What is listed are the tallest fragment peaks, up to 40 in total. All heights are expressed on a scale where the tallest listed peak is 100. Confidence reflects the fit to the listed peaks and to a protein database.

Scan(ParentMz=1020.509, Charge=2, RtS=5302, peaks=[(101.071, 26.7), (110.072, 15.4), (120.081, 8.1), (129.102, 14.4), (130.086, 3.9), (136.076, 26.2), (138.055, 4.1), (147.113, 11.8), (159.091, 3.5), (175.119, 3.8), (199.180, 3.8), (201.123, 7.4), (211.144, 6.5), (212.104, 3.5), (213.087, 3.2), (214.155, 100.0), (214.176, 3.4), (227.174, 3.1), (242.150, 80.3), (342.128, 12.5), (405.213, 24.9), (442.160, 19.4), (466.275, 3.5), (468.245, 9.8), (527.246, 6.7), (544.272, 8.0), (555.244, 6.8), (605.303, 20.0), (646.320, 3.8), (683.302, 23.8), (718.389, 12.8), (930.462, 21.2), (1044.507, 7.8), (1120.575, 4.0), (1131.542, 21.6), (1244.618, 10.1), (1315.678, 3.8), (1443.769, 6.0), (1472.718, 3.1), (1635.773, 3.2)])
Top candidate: [Carbamidomethyl]-ALYYDLISNPDIHGTYK
Probability correct: 70%
Measured neutral mass: 2039.003 Da
Explained peaks: a2 (214.16), b2 (242.15), a1 (101.07), immonium Y (136.08), b3 (405.21), b5 (683.30), y10 (1131.54), y8 (930.46), y5 (605.30), internal YYD (442.16), immonium H (110.07), y1-H2O (129.10), y6 (718.39), y1 (147.11), y11 (1244.62), y4 (468.25), y9 (1044.51), internal IS (201.12), internal LYYD (555.24), y1-NH3 (130.09), internal LI-CO (199.18), internal NP (212.10), internal PD (213.09), y13 (1472.72), internal LI (227.17)

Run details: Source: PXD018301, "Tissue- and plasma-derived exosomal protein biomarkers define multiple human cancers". The study's record names Homo sapiens and Mus musculus. The peptides come from proteins digested with trypsin. Method used for fragmentation: HCD.